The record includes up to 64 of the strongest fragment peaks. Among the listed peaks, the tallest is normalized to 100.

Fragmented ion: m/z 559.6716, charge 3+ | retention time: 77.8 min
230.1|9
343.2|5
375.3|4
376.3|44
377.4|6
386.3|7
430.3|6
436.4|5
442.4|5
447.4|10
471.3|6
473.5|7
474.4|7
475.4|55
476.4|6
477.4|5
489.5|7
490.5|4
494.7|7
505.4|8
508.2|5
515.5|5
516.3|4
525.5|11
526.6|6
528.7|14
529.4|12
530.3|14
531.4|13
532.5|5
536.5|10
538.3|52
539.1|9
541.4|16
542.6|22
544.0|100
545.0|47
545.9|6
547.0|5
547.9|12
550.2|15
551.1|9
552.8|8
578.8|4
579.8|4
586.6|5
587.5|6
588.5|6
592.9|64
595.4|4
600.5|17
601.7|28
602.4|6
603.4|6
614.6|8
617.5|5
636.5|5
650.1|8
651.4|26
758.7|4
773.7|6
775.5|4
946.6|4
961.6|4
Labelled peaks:
  376.3 y1
  505.4 y2
  430.3 y6²⁺
  601.7 y9²⁺
  946.6 b7
  530.3 b8²⁺
  600.5 y3-H2O
  651.4 b10²⁺ or y10²⁺
Best candidate: [TMT6plex]-M[Oxidation]VQLTAGLLEK[TMT6plex]
Conf.: 55%
Next best: [TMT6plex]-PITADNFTIVK[TMT6plex], 20%; anything else, 25%
Measured neutral mass: 1675.993 Da

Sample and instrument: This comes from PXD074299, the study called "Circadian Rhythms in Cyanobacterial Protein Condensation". The sample derives from Synechococcus elongatus PCC 7942 = FACHB-805. Conditions of this sample: strain: PCC 7942; time: dusk; extract: insoluble pellet fraction. Enzyme used for proteolysis: trypsin. Spectra were recorded on Orbitrap Fusion Lumos using CID fragmentation. Fragment m/z values are accurate only to about 0.5.